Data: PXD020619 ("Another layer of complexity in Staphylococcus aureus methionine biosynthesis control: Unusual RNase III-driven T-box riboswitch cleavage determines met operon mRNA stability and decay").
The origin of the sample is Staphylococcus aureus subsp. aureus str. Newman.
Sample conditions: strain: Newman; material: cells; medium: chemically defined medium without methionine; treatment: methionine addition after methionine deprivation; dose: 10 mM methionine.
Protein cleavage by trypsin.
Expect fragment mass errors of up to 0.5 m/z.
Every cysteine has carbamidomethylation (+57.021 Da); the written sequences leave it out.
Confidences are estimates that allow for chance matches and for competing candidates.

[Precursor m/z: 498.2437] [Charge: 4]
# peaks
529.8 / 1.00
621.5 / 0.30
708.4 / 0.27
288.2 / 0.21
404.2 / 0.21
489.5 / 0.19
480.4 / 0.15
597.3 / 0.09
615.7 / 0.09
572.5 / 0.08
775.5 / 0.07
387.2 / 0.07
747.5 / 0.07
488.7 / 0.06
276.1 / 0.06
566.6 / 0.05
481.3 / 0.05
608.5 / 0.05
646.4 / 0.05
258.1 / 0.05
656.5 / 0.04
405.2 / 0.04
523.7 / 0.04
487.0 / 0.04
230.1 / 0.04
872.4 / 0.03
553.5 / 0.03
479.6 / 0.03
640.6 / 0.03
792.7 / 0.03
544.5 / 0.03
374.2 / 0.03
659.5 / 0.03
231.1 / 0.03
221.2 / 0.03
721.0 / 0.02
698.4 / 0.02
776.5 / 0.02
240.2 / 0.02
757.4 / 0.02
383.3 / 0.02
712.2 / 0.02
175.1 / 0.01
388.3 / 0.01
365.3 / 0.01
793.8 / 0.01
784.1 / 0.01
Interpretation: KCDIRPDDSKEQLEEK (prob. 99%)
Formula: C81H136N24O32S
Calculated monoisotopic mass: 1988.9473 Da
Intensity explained: 48%
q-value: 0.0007
Source protein: Phosphoribosylglycinamide formyltransferase (purN, A0A0H3KC25)
Organism: Staphylococcus aureus
Assigned peaks: 276.1 [y2] | 646.4 [y5] | 775.5 [y6] | 553.5 [y9(2+)] | 659.5 [y11(2+)] | 529.8 [y13(3+)] | 621.5 [y15(3+)] | 404.2 [b3] | 608.5 [b10(2+)] | 258.1 [y2-H2O] | 776.5 [y6+i]